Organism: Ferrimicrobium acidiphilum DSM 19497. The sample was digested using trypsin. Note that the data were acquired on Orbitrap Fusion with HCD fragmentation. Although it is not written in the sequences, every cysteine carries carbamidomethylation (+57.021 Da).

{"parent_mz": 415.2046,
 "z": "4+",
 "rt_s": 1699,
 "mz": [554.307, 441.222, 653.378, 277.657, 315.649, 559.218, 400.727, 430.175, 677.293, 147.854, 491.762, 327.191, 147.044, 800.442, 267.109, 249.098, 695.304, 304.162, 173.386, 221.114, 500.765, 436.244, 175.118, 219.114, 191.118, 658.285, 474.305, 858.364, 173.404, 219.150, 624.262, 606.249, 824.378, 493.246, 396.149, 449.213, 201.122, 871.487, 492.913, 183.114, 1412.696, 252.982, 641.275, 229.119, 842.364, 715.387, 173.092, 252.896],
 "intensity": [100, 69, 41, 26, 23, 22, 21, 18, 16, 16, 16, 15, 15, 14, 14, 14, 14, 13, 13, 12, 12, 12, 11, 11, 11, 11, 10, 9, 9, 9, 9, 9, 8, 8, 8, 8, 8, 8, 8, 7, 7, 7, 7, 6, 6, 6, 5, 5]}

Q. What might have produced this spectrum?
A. YEHEVEAFVLHER (secure, 99%)

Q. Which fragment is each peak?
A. {"y1": 175.118, "int. AF-CO": 191.118, "int. AF": 219.114, "y3 2+": 221.114, "int. EV": 229.119, "int. EH-H2O": 249.098, "int. EH": 267.109, "y4 2+": 277.657, "y2": 304.162, "y5 2+": 327.191, "int. EHE": 396.149, "y6 2+": 400.727, "b3": 430.175, "y7 2+": 436.244, "y3": 441.222, "y8-H2O 2+": 491.762, "y8 2+": 500.765, "y4": 554.307, "b4": 559.218, "y5": 653.378, "b5": 658.285, "y6": 800.442, "b7": 858.364, "y7": 871.487}

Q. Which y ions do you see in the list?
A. y1, y2, y3, y4, y5, y6, y7 and y8.

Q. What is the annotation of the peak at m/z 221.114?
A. m/z 221.114 = y3 2+; the last 3 residues (HER), charge 2+.